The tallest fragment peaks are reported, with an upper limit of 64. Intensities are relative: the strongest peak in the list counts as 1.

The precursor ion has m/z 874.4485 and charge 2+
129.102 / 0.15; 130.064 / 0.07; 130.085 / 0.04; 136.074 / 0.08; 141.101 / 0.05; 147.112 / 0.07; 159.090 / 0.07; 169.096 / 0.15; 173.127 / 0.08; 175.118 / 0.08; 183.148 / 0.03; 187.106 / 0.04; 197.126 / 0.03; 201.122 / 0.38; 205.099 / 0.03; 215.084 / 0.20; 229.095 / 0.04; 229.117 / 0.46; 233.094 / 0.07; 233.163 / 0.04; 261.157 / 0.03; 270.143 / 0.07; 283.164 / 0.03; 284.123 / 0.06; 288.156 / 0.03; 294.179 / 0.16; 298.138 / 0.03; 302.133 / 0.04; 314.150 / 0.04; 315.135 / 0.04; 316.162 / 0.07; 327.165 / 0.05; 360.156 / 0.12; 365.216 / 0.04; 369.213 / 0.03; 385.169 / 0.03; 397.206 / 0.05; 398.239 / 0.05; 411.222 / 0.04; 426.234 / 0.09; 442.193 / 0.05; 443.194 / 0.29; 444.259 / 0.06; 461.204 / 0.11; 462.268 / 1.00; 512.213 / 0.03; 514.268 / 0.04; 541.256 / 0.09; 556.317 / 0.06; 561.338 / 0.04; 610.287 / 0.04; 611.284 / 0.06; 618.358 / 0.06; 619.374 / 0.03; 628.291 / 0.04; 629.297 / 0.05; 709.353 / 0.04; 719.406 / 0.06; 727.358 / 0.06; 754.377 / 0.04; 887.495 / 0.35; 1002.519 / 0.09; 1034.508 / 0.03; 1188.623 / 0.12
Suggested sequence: DLMTVSVDPATGVPAFK
Confidence: 0.99
PTMs: none; Formula: C78H126N18O25S; Monoisotopic mass: 1746.8862 Da; Precursor error: -2.2 ppm; Intensity explained: 77%; Cleavages seen: 13 of 16; From protein: Putative NADH-quinone oxidoreductase, subunit G (NITMOv2_0163, A0A0K2G6N0); Position in protein: 872-888; Taxon: Nitrospira moscoviensis; Stretches of unproven order: D1-L2, S6-V7, P9-A10
Peaks accounted for: 129.102 = y1-H2O; 130.085 = y1-NH3; 141.101 = PA-CO internal; 147.112 = y1; 169.096 = PA internal; 187.106 = VS internal; 197.126 = VP internal; 201.122 = a2; 205.099 = MT-CO internal; 215.084 = MT-H2O internal; 229.117 = b2; 233.094 = MT internal; 270.143 = PAT internal; 284.123 = DPA internal; 288.156 = TVS internal; 294.179 = y2; 302.133 = SVD internal; 316.162 = PAF internal; 327.165 = PATG internal; 360.156 = b3; 365.216 = y3; 385.169 = DPAT internal; 426.234 = PATGV internal; 443.194 = b4-H2O; 444.259 = y4-H2O; 461.204 = b4; 462.268 = y4; 561.338 = y5; 618.358 = y6; 629.297 = b6-H2O; 719.406 = y7; 887.495 = y9; 1002.519 = y10; 1188.623 = y12

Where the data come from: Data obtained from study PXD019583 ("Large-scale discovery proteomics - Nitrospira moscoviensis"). The sample material stems from Nitrospira moscoviensis. Experimental condition: run type: fraction series; strain: M-1; genome: NZ_CP011801.1; material: cells; medium: NOB mineral salts medium with nitrite; setting: membrane bioreactor, steady state; extract: soluble protein fraction, high pH reversed-phase fractionated; fraction: high pH fraction 6. The proteins were cleaved with trypsin. Instrument: Q Exactive.